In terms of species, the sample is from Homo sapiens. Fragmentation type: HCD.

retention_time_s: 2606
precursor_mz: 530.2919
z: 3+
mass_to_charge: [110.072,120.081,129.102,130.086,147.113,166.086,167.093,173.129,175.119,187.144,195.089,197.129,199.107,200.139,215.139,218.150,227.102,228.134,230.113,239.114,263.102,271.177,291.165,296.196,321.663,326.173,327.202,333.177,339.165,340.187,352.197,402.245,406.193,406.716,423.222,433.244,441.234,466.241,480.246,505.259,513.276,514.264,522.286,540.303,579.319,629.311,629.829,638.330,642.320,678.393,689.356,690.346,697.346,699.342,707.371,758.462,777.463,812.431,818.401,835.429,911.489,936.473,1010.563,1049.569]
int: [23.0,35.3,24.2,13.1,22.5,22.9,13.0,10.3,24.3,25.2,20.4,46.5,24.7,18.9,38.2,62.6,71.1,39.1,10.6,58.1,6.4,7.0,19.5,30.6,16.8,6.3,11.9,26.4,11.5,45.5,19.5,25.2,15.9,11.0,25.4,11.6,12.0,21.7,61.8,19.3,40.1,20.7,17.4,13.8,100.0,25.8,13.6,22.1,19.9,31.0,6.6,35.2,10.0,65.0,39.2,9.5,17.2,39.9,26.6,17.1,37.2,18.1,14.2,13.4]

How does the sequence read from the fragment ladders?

With a charge of 3+, the precursor at m/z 530.2919 amounts to 1587.854 Da as a neutral molecule.

The y series goes from the C-terminus, and its starting value is water plus a proton (19.018):
y1 147.113: +128.095 = K
y2 218.150: +71.037 = A
y3 333.177: +115.027 = D
y4 480.246: +147.069 = F
y5 579.319: +99.073 = V
y6 707.371: +128.052 = Q
y7 835.429: +128.058 = Q
y8 936.473: +101.044 = T
y9 1049.569: +113.096 = L/I
End of the y ladder to MH+: 539.29 = a stretch that the mass alone does not identify

b series, N-terminal end first, starting from the mass of a proton (1.007):
b2 215.139: +214.132 = a gap consistent with L/I + T
b? 540.303: +325.164 = a stretch that the mass alone does not identify
b? 1010.563: +470.260 = a stretch that the mass alone does not identify

Sequence with mass gaps: [gap 214.132][gap 325.164]LTQQVFDAK. L stands for leucine or isoleucine, which have the same mass.

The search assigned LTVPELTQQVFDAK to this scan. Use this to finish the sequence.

214.132 Da is LT, whose residues add up to 214.132.
325.164 Da is VPE, whose residues add up to 325.164.
Calculated mass 1587.851 Da; observed 1587.854 Da.

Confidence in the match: 0.99
Peak labels: 120.081 immonium F; 129.102 y1-H2O; 130.086 y1-NH3; 147.113 y1; 167.093 y3^2; 187.144 a2; 197.129 b2-H2O; 199.107 int. PE-CO; 200.139 y2-H2O; 215.139 b2; 218.150 y2; 227.102 int. PE; 228.134 int. QV; 230.113 int. TQ; 263.102 int. FD; 296.196 b3-H2O; 326.173 int. VPE; 333.177 y3; 340.187 int. PEL; 441.234 int. PELT; 480.246 y4; 522.286 b5-H2O; 540.303 b5; 579.319 y5; 629.829 y11-NH3^2; 638.330 y11^2; 689.356 y6-H2O; 690.346 y6-NH3; 707.371 y6; 818.401 y7-NH3; 835.429 y7; 936.473 y8; 1010.563 b9; 1049.569 y9